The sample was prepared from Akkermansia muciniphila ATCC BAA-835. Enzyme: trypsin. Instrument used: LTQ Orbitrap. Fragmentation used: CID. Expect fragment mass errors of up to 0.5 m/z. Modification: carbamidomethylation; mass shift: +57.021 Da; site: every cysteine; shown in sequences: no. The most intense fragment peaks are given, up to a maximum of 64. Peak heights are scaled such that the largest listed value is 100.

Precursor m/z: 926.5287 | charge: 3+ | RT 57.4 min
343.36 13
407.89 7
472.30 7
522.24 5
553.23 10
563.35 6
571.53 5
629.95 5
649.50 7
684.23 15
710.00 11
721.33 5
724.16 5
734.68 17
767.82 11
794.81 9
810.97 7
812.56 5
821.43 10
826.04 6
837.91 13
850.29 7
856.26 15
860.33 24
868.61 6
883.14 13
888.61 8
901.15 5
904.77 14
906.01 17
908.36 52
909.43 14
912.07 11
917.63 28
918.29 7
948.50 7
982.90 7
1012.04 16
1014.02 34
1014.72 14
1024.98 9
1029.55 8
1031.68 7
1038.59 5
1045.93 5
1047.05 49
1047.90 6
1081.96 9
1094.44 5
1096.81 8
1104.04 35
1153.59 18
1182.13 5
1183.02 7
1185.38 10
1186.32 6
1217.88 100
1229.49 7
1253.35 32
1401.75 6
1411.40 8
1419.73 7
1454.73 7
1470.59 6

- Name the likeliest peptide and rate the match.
  - ITDLKLPSGVTTELAGDVIVAIVEAPR (0.99)

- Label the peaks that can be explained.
  1217.88	b24++
908.36	b9-NH3
1104.04	y22++ or b22++
1253.35	b25++
1153.59	b23++
906.01	b18++
734.68	b14++
1012.04	b20++
684.23	y6 or b6
856.26	b17++
909.43	b9-NH3 M+1
767.82	y15-NH3++ or y15-H2O++
553.23	b5-H2O or y5-H2O
850.29	b8-H2O
472.30	y4
563.35	b11++

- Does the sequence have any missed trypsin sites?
  missed=1; after K5.